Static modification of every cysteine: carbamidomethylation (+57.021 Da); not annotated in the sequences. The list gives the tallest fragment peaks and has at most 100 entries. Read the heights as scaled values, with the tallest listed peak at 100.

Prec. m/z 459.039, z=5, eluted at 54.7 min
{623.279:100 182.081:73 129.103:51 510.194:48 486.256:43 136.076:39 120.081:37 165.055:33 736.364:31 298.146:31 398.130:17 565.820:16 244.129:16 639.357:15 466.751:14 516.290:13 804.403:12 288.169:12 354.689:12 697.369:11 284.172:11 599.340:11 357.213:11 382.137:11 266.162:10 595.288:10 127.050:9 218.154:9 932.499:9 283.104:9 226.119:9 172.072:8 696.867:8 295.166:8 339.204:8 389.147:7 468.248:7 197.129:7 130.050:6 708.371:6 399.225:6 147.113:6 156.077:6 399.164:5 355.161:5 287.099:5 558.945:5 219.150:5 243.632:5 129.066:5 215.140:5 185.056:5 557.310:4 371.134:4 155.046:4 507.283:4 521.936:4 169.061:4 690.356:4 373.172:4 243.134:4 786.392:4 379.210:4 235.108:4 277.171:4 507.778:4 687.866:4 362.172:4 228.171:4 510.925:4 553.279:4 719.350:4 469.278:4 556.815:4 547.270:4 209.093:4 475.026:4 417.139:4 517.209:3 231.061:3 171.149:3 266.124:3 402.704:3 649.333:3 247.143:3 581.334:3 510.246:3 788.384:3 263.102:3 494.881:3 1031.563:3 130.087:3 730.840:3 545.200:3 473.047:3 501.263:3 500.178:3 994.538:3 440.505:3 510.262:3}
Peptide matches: {"DKIEIEGNDFVVKNDYKHK": "99%"}
Monoisotopic mass: 2290.1594 Da
Backbone bonds with an ion: 15 of 18
Taxon: Trichoplusia ni
Observed mass: 2290.159 Da
Residues the ladder does not order: D1-K2, G7-N8, Y16-K17
What each peak is: 129.103 y1-H2O, 486.256 b4, 136.076 immonium Y, 120.081 immonium F, 565.820 y9++, 244.129 b2, 639.357 y10++, 466.751 y7++, 516.290 y8++, 804.403 y6, 288.169 y4++, 697.369 y11++ isotope, 284.172 y2, 599.340 b5, 357.213 b3, 266.162 y2-H2O, 932.499 y7, 226.119 b2-H2O, 696.867 y11++, 339.204 b3-H2O, 468.248 b4-H2O, 147.113 y1, 287.099 int GND, 243.632 b4++, 557.310 y9-NH3++, 507.283 y8-H2O++, 521.936 y13+++, 690.356 y5, 786.392 y6-H2O, 507.778 y8-NH3++, 687.866 y11-H2O++, 362.172 int DFV, 556.815 y9-H2O++, 402.704 y6++, 581.334 b5-H2O, 1031.563 y8, 130.087 y1-NH3

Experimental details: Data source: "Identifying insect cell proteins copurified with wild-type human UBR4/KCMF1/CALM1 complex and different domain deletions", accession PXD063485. The sample originates from Trichoplusia ni. Conditions of this sample: strain: High Five cells; material: purified recombinant human UBR4/KCMF1/CALM1 complex with copurified insect proteins; extract: HisTrap affinity and size-exclusion purification. The digesting enzyme was Asp-N. Tandem mass spectra were obtained on Orbitrap Exploris 480 by means of HCD fragmentation.